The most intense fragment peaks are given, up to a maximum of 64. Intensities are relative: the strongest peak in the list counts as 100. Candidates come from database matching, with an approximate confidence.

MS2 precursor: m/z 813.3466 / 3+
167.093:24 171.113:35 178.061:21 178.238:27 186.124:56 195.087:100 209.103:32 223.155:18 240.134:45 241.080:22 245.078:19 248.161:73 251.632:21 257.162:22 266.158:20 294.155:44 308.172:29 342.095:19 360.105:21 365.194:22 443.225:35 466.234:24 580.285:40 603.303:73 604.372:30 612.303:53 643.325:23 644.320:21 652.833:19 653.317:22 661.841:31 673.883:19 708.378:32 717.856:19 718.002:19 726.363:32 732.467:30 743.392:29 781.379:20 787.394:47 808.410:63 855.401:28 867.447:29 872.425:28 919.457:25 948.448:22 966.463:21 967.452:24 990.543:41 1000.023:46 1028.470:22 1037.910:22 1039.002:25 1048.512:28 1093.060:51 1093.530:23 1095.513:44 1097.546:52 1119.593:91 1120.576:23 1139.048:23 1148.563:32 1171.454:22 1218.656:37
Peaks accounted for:
y4 466.234
y5 603.303
b2 195.087
b3 294.155
b4 365.194
b5 2+ 251.632
b6 2+ 308.172
b7-H2O 726.363
a2 167.093
a3 266.158
Interpretation: GHVAHLEDDEGDDDDSKHSTMK, 0.90
Mods: none
Theoretical neutral mass: 2437.0088 Da
Error: +3.8 ppm
Intensity explained: 18%
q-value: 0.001
From protein: Mitogen-activated protein kinase kinase kinase kinase 3 (Map4k3, Q99JP0)
Location: 407-428
Organism: Mus musculus

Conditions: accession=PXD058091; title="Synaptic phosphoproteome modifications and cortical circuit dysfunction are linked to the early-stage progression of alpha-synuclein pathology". The sample was sourced from Mus musculus. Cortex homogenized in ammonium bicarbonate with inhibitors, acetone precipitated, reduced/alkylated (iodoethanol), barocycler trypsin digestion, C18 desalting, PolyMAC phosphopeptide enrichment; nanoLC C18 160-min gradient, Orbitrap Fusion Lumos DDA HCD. Sample conditions: strain: C57; material: sensorimotor cortex homogenate; treatment: alpha-synuclein preformed fibrils; time: 3 months post-injection; extract: phosphopeptide enrichment (PolyMAC). Enzymatic digestion was performed using trypsin. How were the spectra acquired? On Orbitrap Fusion Lumos, using HCD.